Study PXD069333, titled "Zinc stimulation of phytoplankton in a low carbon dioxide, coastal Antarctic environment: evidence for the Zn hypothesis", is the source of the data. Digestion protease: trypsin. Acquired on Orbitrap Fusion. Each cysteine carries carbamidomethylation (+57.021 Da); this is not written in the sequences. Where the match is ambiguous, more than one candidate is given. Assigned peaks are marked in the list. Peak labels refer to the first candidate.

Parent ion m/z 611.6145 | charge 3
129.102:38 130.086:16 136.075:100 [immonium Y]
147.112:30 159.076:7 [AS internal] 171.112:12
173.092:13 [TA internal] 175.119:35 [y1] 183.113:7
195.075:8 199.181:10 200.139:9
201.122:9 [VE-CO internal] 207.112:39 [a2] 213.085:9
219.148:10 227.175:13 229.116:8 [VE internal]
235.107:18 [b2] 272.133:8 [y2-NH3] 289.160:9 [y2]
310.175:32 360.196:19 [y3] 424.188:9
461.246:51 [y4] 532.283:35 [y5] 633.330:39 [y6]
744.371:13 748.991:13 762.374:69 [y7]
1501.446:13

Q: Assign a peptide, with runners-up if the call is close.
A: YASTDTADFVETATANR [99%]

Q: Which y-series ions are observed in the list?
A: y1, y2, y3, y4, y5, y6 and y7.

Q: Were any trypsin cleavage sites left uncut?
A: Missed sites: 0.